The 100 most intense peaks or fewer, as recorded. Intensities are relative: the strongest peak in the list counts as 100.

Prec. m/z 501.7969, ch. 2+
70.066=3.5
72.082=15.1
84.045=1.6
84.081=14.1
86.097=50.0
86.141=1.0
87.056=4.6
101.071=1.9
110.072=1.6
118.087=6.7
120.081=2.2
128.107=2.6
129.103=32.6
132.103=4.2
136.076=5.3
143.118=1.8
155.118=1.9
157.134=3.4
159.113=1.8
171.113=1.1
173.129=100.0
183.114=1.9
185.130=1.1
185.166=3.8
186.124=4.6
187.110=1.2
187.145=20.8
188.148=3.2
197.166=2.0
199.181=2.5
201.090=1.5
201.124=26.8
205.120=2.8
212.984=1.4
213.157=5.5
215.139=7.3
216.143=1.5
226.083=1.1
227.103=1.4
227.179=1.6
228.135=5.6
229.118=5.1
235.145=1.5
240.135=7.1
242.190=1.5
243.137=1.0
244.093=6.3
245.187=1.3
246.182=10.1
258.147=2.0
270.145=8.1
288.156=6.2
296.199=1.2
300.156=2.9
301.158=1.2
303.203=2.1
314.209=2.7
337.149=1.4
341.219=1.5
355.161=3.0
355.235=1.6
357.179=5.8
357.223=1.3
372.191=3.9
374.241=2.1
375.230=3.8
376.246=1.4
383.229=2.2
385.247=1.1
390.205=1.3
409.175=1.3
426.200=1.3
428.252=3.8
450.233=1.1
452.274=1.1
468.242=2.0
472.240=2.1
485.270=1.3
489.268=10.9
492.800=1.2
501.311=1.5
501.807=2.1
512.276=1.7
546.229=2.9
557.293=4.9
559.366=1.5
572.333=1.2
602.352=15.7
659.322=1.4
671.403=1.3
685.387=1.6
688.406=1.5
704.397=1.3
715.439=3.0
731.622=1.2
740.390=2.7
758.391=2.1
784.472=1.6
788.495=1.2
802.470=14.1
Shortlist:
1. SLSIINEKV (99%)
Modified residues: none | Calculated mass: 1001.5757 Da | Explained intensity: 64% | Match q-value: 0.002 | Protein: Protein phosphatase 1 regulatory subunit 21 (PPP1R21, Q6ZMI0) | Residues: 218-226 | Taxon: Homo sapiens | Measured neutral mass: 1001.579 Da | Residues the ladder does not order: S1-L2
Peaks accounted for: 72.082 V immonium, 84.045 E-H2O immonium, 84.081 K-NH3 immonium, 86.097 L/I immonium, 87.056 N immonium, 118.087 y1, 173.129 a2, 183.114 b2-H2O, 201.124 b2, 226.083 NE-H2O internal, 228.135 IN internal, 240.135 EK-H2O internal, 244.093 NE internal, 246.182 y2, 258.147 EK internal, 270.145 b3-H2O, 288.156 b3, 296.199 LSI-H2O internal, 314.209 LSI internal, 341.219 IIN internal, 357.179 INE internal, 372.191 NEK internal, 375.230 y3, 383.229 b4-H2O, 428.252 SIIN internal, 472.240 y4-NH3, 485.270 INEK internal, 489.268 y4, 602.352 y5, 715.439 y6, 740.390 b7-NH3, 802.470 y7

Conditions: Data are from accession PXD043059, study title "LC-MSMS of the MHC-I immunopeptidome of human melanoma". Sample origin: Homo sapiens. Sample details: extract: MHC class I immunoprecipitated peptides. The peptides were analyzed without enzymatic digestion. Acquisition was done on orbitrap.